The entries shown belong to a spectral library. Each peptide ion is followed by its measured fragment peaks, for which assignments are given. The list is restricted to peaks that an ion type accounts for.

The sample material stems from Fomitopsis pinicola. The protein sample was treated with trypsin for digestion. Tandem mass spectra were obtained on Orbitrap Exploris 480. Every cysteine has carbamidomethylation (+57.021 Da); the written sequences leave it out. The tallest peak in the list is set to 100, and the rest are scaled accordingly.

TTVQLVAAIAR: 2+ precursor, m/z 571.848
175.119   43.2 "y1"
185.092   61.9 "b2-H2O"
203.102   40.6 "b2"
228.135   42.9 "internal VQ"
229.130   14.8 "y2-NH3"
242.150   13.8 "internal QL"
284.162   34.6 "b3-H2O"
430.280   27.5 "y4"
501.315   56.8 "y5"
600.382   86.8 "y6"
713.465   89.2 "y7"
824.499   25.3 "y8-NH3"
841.525   100.0 "y8"
940.594   40.2 "y9"
Conf.: 99%

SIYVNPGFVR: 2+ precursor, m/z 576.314
120.081   6.7 "immonium F"
136.076   83.0 "immonium Y"
173.128   100.0 "a2"
175.119   16.3 "y1"
201.123   33.6 "b2"
235.143   25.5 "internal YV-CO"
263.139   7.9 "internal YV"
274.186   5.5 "y2"
364.186   20.3 "b3"
377.182   4.1 "internal YVN"
478.280   5.7 "y4"
689.374   53.3 "y6"
788.441   39.9 "y7"
951.504   68.7 "y8"
Conf.: 99%